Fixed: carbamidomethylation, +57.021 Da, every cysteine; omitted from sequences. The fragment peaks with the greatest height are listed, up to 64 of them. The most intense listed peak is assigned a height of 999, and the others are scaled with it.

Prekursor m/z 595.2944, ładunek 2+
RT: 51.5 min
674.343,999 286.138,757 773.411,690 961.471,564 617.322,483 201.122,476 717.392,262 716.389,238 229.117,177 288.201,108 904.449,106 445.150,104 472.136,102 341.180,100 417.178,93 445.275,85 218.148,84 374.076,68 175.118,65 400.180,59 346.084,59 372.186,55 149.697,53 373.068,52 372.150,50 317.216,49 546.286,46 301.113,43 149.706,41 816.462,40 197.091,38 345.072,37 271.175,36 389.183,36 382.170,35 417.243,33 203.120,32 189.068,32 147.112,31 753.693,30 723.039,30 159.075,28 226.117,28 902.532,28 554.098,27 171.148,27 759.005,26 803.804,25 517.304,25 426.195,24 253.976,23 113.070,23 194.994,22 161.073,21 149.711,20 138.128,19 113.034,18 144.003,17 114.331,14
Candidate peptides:
- DLGMVGAEELR	very high, 99%
PTMs: none | Formula: C49H84N14O18S | Calculated monoisotopic mass: 1188.5809 Da | Explained intensity: 68% | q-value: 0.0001 | Observed mass: 1188.574 Da | Order taken from the database: D1-L2
Fragment annotation: 175.118 (y1), 288.201 (y2), 417.243 (y3), 546.286 (y4), 617.322 (y5), 674.343 (y6), 773.411 (y7), 904.449 (y8), 961.471 (y9), 229.117 (b2), 286.138 (b3), 417.178 (b4), 271.175 (y2-NH3), 201.122 (a2), 389.183 (a4), 161.073 (internal GM-CO), 189.068 (internal GM)

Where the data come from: The digesting enzyme was trypsin. Acquired on Orbitrap Fusion Lumos with HCD.